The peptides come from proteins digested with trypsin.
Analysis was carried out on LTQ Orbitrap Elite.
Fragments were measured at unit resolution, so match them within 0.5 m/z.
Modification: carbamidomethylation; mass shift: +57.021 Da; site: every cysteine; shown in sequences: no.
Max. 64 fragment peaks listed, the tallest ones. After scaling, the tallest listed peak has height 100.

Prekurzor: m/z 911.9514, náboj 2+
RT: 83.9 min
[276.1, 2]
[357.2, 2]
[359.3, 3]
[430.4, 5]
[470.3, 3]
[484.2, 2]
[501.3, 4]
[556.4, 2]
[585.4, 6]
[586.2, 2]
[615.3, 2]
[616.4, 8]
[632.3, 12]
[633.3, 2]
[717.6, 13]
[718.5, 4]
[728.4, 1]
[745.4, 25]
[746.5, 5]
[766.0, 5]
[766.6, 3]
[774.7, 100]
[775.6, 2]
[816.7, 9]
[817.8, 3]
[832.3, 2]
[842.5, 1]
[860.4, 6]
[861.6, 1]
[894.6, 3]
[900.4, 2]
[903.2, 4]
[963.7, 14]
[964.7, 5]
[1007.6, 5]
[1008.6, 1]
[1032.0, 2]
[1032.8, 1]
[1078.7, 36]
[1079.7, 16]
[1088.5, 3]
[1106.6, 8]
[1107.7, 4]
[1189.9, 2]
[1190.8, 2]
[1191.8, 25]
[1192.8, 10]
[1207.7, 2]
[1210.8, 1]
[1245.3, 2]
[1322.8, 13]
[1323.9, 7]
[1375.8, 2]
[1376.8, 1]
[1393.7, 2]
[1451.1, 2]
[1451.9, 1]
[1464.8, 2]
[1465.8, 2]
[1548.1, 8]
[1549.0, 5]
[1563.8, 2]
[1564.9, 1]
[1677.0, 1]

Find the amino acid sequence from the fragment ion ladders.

The precursor appears at m/z 911.9514 with charge 2+; its neutral mass is 1821.888 Da.

Starting from water plus a proton (19.018), the y series reads from the C-terminus:
y 359.3: +340.3 = a gap that this step does not resolve
y 430.4: +71.1 = A
y 616.4: +186.0 = W
y 717.6: +101.2 = T
y 816.7: +99.1 = V
y 963.7: +147.0 = F
y 1078.7: +115.0 = D
y 1191.8: +113.1 = L/I
y 1322.8: +131.0 = M
y 1548.1: +225.3 = possibly K/Q + P (order not shown)
Last y ion to whole peptide (MH+): 274.8 = possibly C(+57.02) + D, or F + K/Q, or K/Q + M(+15.99) (order not shown)

b ladder from the N-terminus, baseline proton = 1.007:
b 501.3: +500.3 = a gap that this step does not resolve
b 632.3: +131.0 = M
b 745.4: +113.1 = L/I
b 860.4: +115.0 = D
b 1007.6: +147.2 = F
b 1106.6: +99.0 = V
b 1207.7: +101.1 = T
b 1393.7: +186.0 = W
b 1464.8: +71.1 = A
b 1563.8: +99.0 = V
b 1677.0: +113.2 = L/I
From the last b ion up to MH+ less water: 127.9 = K/Q

That gives [gap 274.8][gap 225.3]MLDFVTWAVL(K/Q); these steps do not settle the rest. Mass does not tell L from I, so L stands for either.

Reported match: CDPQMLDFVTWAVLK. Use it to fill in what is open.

C[Carbamidomethyl]D weighs 275.058, for the gap of 274.8.
PQ weighs 225.111, for the gap of 225.3.
The whole peptide comes to 1821.879 Da, against 1821.888 measured.

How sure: high, 90%
Assigned peaks:
- 774.7: y13++
- 1078.7: y9
- 745.4: b6
- 1191.8: y10
- 1079.7: y9 isotope
- 963.7: y8
- 1322.8: y11
- 717.6: y6
- 632.3: b5
- 1192.8: y10 isotope
- 816.7: y7
- 1548.1: y13
- 616.4: y5
- 1106.6: b9
- 1323.9: y11 isotope
- 860.4: b7
- 1007.6: b8
- 430.4: y4
- 746.5: b6 isotope
- 964.7: y8 isotope
- 1549.0: y13 isotope
- 718.5: y6 isotope
- 1107.7: b9 isotope
- 501.3: b4
- 903.2: p-H2O++
- 359.3: y3
- 817.8: y7 isotope
- 1088.5: b9-H2O
- 1563.8: b13
- 1464.8: b12
- 1393.7: b11
- 1465.8: b12 isotope
- 615.3: b5-NH3
- 633.3: b5 isotope
- 1207.7: b10
- 861.6: b7 isotope
- 1008.6: b8 isotope
- 1564.9: b13 isotope
- 1677.0: b14
- 728.4: b6-NH3